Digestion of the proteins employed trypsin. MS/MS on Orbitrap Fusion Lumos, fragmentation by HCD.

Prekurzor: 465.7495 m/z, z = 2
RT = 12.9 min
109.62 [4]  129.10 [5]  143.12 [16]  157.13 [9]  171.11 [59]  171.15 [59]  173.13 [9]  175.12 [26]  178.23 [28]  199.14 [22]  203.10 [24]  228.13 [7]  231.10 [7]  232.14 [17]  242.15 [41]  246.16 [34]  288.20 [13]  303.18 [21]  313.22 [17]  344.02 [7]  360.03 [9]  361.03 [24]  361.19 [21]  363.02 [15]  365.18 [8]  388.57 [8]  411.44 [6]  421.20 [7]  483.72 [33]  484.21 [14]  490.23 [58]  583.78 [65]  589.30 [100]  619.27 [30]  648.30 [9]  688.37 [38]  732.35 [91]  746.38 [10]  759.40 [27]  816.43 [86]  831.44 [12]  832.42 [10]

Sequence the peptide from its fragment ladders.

The precursor's neutral mass is 929.484 Da, given m/z 465.7495 and charge 2+.

y series (read from the C-terminus; start 19.018, water plus a proton):
y1 175.12: +156.10 = R
y2 246.16: +71.04 = A
y3 361.19: +115.03 = D
y4 490.23: +129.04 = E
y5 619.27: +129.04 = E
y6 732.35: +113.08 = L/I
y7 831.44: +99.09 = V
From the last y ion up to MH+: 99.05 = V

The matched sequence, VVLEEDAR, has a theoretical mass of 929.482 Da. The masses do not tell L from I, so that choice is not read from the ladders.

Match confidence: 0.99
Peak annotations: 732.35 [y6]; 171.15 [a2]; 490.23 [y4]; 246.16 [y2]; 619.27 [y5]; 175.12 [y1]; 199.14 [b2]; 361.19 [y3]; 831.44 [y7]